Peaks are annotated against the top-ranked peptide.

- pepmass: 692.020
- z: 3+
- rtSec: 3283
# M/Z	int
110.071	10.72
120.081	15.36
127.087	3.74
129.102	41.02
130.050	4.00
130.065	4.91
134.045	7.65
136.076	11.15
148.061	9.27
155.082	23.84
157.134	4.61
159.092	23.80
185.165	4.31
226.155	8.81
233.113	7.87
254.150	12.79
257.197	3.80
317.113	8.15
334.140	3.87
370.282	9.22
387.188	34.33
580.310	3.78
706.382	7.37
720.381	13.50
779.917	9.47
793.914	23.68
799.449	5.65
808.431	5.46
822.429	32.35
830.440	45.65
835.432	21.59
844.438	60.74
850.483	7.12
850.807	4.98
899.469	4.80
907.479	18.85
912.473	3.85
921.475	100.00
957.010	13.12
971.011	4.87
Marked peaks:
mz,ion
120.081,imm. F
127.087,internal PG-CO
134.045,y1
155.082,internal PG
157.134,a2
159.092,imm. W
233.113,y2
254.150,internal PGV
387.188,y4
720.381,b12(2+)
793.914,b13(2+)
835.432,b14-H2O(2+)
844.438,b14(2+)
912.473,b16-H2O(2+)
921.475,b16(2+)
971.011,b17(2+)
Sequence: ALEQSRQQRGWVFTPGVD
Assignment confidence: 0.90
Explained intensity: 57%
Backbone bonds with an ion: 5 of 17
Protein: Phosphomevalonate kinase (PMVK, Q15126)
Location: 133-150
Organism: Homo sapiens
Precursor neutral mass: 2073.038 Da

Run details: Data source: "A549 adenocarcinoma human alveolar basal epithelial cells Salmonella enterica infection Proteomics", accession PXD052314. The study's record names Escherichia coli and Homo sapiens. Sample conditions: strain: A549; material: cells. The peptides were measured without protease digestion. Fragment spectra were generated by HCD and measured on Orbitrap Exploris 480.